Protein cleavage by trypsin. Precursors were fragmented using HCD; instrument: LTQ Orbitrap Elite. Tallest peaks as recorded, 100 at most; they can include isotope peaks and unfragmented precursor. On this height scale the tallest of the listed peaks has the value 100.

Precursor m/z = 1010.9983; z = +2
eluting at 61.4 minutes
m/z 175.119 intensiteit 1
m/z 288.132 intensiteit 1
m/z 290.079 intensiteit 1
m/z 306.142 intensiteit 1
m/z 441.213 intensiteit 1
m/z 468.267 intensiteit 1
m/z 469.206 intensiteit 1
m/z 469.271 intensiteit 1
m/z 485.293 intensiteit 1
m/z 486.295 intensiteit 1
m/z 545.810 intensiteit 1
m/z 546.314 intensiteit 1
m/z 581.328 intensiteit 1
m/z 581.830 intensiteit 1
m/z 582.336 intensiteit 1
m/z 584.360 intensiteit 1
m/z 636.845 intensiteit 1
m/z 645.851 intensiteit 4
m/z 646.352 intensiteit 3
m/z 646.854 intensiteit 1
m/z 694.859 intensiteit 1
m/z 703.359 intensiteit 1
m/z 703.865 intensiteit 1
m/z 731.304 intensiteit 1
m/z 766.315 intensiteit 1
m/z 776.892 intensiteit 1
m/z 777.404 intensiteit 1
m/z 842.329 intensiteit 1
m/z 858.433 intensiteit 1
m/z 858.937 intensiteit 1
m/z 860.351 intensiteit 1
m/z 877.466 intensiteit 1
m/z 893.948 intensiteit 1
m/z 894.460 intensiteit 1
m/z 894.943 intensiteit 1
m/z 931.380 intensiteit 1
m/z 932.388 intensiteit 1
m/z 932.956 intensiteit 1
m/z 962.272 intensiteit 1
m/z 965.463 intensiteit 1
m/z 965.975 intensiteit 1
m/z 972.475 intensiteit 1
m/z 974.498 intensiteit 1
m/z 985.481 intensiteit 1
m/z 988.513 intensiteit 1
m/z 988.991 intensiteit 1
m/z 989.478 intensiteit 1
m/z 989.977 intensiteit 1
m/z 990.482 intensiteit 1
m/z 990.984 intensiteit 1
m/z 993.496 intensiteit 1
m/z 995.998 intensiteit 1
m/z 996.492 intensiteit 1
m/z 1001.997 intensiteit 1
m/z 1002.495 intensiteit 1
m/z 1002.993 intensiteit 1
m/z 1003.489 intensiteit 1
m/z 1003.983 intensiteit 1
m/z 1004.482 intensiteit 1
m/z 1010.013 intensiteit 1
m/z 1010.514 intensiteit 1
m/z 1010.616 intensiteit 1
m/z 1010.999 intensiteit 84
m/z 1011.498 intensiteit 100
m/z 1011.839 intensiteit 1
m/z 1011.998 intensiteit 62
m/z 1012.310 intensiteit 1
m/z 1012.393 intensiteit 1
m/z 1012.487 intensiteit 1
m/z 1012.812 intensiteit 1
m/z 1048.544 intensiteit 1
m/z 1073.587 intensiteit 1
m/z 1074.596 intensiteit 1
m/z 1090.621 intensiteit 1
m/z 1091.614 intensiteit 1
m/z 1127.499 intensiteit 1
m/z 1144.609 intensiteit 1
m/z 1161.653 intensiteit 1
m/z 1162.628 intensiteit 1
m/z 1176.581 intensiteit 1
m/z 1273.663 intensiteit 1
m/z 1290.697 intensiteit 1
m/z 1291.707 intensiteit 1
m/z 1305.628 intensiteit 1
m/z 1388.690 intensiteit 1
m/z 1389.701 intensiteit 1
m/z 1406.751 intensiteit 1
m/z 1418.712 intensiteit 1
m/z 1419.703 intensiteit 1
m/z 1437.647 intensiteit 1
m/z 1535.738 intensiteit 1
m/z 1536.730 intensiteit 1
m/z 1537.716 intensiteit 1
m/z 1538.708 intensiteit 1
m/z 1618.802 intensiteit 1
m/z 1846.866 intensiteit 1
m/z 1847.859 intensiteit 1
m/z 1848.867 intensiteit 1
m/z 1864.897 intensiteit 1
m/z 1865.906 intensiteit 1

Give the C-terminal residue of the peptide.
Arginine, written R.

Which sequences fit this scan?
FSAYFDEAPVFYVPGRR
ID confidence: confident, 99%

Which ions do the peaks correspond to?
175.119 → y1
485.293 → y4
584.360 → y5
1090.621 → y9
545.810 → y9++
1161.653 → y10
581.328 → y10++
1290.697 → y11
645.851 → y11++
703.359 → y12++
776.892 → y13++
858.433 → y14++
893.948 → y15++
306.142 → b3
469.206 → b4
731.304 → b6
860.351 → b7
931.380 → b8
1127.499 → b10
1437.647 → b12
1536.730 → b13
1846.866 → b16
468.267 → y4-NH3
877.466 → y7-NH3
1073.587 → y9-NH3
1144.609 → y10-NH3
1273.663 → y11-NH3
636.845 → y11-H2O++
1388.690 → y12-NH3
694.859 → y12-NH3++
1535.738 → y13-NH3
288.132 → b3-H2O
842.329 → b7-H2O
441.213 → a4
1001.997 → p-H2O++
1002.495 → p-NH3++
1010.999 → p++
469.271 → y4-NH3 isotope
486.295 → y4 isotope
546.314 → y9++ isotope
581.830 → y10++ isotope
582.336 → y10++ 2nd isotope
646.352 → y11++ isotope
646.854 → y11++ 2nd isotope
703.865 → y12++ isotope
858.937 → y14++ isotope
932.388 → b8 isotope
1002.993 → p-NH3++ isotope
1003.489 → p-NH3++ 2nd isotope
1003.983 → p-NH3++ 3rd isotope
1011.498 → p++ isotope
1011.998 → p++ 2nd isotope
1074.596 → y9-NH3 isotope
1291.707 → y11 isotope
1389.701 → y12-NH3 isotope
1847.859 → b16 isotope
1848.867 → b16 2nd isotope

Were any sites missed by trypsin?
The enzyme failed to cut after R16, giving a count of 1.

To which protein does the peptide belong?
Pre-mRNA-splicing factor ATP-dependent RNA helicase-like protein cdc28 (cdc28, Q10752), residues 579 to 595.

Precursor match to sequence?
Calculated m/z 1010.9994 implies an error of -1.1 ppm.